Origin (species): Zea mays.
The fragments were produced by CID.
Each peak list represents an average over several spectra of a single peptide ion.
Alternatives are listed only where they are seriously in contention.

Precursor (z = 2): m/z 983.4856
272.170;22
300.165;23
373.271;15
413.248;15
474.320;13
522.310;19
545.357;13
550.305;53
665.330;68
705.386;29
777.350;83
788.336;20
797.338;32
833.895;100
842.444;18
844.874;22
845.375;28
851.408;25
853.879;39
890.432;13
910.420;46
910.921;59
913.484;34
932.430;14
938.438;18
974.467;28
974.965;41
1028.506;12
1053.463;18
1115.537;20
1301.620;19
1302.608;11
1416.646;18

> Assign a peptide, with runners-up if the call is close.
1. WILHDWSDAHC(+57.02)ATLLK (99%)

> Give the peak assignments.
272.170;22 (a2)
300.165;23 (b2)
373.271;15 (none)
413.248;15 (b3)
474.320;13 (y4)
522.310;19 (a4)
545.357;13 (y5)
550.305;53 (b4)
665.330;68 (b5)
705.386;29 (y6)
777.350;83 (y13^2)
788.336;20 (b13-H2O^2)
797.338;32 (b13^2)
833.895;100 (y14^2)
842.444;18 (y7)
844.874;22 (b14-H2O^2)
845.375;28 (b14-H2O^2 iso1)
851.408;25 (b6)
853.879;39 (b14^2)
890.432;13 (y15^2)
910.420;46 (b15^2)
910.921;59 (b15^2 iso1)
913.484;34 (y8)
932.430;14 (none)
938.438;18 (b7)
974.467;28 (prec-H2O^2)
974.965;41 (prec-NH3^2)
1028.506;12 (y9)
1053.463;18 (b8)
1115.537;20 (y10)
1301.620;19 (y11)
1302.608;11 (y11 iso1)
1416.646;18 (y12)

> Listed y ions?
y4, y5, y6, y7, y8, y9, y10, y11, y12, y13, y14 and y15.